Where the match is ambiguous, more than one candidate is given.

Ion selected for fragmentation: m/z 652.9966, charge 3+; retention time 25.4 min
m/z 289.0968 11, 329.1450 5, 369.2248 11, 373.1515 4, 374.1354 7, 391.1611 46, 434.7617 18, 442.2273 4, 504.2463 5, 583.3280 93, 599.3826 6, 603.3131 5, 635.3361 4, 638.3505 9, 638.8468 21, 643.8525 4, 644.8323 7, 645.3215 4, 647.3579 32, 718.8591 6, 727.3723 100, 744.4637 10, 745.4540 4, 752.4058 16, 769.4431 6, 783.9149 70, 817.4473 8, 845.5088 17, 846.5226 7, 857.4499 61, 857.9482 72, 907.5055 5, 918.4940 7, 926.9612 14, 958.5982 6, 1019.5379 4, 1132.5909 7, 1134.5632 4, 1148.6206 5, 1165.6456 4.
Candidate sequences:
#1 NEFLC(cam)QPAEVPFRPPR	99%
Calculated mass: 1955.9676 Da | Error: +0.2 ppm | Backbone bonds with an ion: 8 of 15 | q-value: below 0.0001 | Source protein: Rhs element Vgr family protein (MXAN_4800, Q1D312) | Taxon: Myxococcus xanthus | Precursor neutral mass: 1955.968 Da
Identified fragments:
m/z 289.0968 11 internal C(cam)Q, 329.1450 5 ?, 369.2248 11 y3, 373.1515 4 b3-H2O, 374.1354 7 b3-NH3, 391.1611 46 b3, 434.7617 18 y7^2, 442.2273 4 ?, 504.2463 5 b4, 583.3280 93 y10^2, 599.3826 6 ?, 603.3131 5 ?, 635.3361 4 ?, 638.3505 9 y11-H2O^2, 638.8468 21 y11-NH3^2, 643.8525 4 ?, 644.8323 7 ?, 645.3215 4 ?, 647.3579 32 y11^2, 718.8591 6 y12-NH3^2, 727.3723 100 y12^2, 744.4637 10 ?, 745.4540 4 ?, 752.4058 16 ?, 769.4431 6 y6, 783.9149 70 y13^2, 817.4473 8 ?, 845.5088 17 ?, 846.5226 7 ?, 857.4499 61 y14^2, 857.9482 72 y14^2 iso1, 907.5055 5 ?, 918.4940 7 ?, 926.9612 14 ?, 958.5982 6 ?, 1019.5379 4 ?, 1132.5909 7 ?, 1134.5632 4 ?, 1148.6206 5 y10-NH3, 1165.6456 4 y10.

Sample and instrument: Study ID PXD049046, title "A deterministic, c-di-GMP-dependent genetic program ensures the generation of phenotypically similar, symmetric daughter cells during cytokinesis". The sample under study is from Myxococcus xanthus. Recorded for this sample: material: cells; treatment: biotin 100 µM and cephalexin 35 µg/ml; time: 4 h; medium: 1% CTT liquid medium; extract: streptavidin enrichment of biotinylated proteins, on-bead tryptic digest. Digestion protease: trypsin. Fragment spectra were generated by HCD and measured on Orbitrap Exploris 480.